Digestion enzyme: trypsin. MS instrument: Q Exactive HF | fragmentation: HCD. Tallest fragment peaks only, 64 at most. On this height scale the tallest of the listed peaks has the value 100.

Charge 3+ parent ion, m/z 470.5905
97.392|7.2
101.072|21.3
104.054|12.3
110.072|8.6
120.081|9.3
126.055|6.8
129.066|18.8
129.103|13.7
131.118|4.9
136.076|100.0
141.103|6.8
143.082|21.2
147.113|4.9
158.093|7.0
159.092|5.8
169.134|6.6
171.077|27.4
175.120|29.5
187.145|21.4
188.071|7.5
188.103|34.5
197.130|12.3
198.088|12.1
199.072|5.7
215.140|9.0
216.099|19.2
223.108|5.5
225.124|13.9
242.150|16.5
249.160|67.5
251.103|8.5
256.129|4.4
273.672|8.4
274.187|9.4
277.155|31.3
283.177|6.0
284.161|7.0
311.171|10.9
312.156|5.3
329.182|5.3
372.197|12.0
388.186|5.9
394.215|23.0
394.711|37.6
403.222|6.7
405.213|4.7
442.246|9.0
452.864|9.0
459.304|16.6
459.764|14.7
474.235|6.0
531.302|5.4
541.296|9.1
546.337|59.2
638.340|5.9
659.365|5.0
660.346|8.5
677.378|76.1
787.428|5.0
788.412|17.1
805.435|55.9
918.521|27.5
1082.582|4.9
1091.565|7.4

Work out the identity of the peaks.
101.072: immonium Q, 104.054: immonium M, 136.076: immonium Y, 158.093: y1-NH3, 175.120: y1, 187.145: int TL-CO, 188.103: a2, 197.130: int TL-H2O, 198.088: b2-H2O, 199.072: b2-NH3, 215.140: int TL, 216.099: b2, 242.150: int LQ, 249.160: int LY-CO, 273.672: y4^2, 274.187: y2, 277.155: int LY, 311.171: b3-H2O, 312.156: b3-NH3, 329.182: b3, 394.215: y6-H2O^2, 394.711: y6-NH3^2, 403.222: y6^2, 405.213: int YLQ, 459.304: y3, 459.764: y7^2, 474.235: b4-H2O, 541.296: y8^2, 546.337: y4, 659.365: y5-H2O, 660.346: y5-NH3, 677.378: y5, 787.428: y6-H2O, 788.412: y6-NH3, 805.435: y6, 918.521: y7

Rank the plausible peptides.
NTLYLQMSK(cam)VR - high

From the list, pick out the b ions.
b2 and b3.